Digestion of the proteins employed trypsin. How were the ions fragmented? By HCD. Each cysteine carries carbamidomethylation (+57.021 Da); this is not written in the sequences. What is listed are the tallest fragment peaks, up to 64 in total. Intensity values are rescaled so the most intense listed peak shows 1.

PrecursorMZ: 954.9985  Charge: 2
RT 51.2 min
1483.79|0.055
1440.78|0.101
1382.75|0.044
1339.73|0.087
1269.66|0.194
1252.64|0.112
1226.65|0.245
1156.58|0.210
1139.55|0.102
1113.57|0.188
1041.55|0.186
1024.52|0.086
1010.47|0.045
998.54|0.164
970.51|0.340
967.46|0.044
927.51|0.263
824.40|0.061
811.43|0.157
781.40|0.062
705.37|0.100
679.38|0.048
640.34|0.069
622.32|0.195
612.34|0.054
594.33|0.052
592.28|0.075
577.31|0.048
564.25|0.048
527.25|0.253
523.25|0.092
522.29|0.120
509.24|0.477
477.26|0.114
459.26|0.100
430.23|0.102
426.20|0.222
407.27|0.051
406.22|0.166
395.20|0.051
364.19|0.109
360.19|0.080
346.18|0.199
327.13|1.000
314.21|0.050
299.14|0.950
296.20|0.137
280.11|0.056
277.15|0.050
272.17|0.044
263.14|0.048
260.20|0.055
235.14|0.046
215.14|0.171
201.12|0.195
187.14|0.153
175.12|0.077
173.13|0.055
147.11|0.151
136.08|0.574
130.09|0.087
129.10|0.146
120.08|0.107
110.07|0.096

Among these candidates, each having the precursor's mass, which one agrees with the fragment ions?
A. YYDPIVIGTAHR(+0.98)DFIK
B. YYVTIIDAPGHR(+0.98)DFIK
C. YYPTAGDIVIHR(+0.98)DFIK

B: YYVTIIDAPGHR(+0.98)DFIK.

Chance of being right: 0.90
Peak assignments: 110.07 [immonium H]; 120.08 [immonium F]; 129.10 [y1-H2O]; 130.09 [y1-NH3]; 136.08 [immonium Y]; 147.11 [y1]; 173.13 [int VT-CO]; 187.14 [int TI-CO]; 201.12 [int VT]; 215.14 [int TI]; 235.14 [int YV-CO]; 260.20 [y2]; 263.14 [int YV]; 296.20 [int VTI-H2O]; 299.14 [a2]; 314.21 [int VTI]; 327.13 [b2]; 346.18 [int YVT-H2O]; 364.19 [int YVT]; 407.27 [y3]; 426.20 [b3]; 509.24 [b4-H2O]; 522.29 [y4]; 527.25 [b4]; 564.25 [int PGHR(+0.98)D]; 612.34 [a5]; 622.32 [b5-H2O]; 640.34 [b5]; 679.38 [y5]; 970.51 [y8]; 1024.52 [y9-NH3]; 1041.55 [y9]; 1139.55 [y10-NH3]; 1156.58 [y10]; 1252.64 [y11-NH3]; 1269.66 [y11]; 1382.75 [y12]; 1483.79 [y13]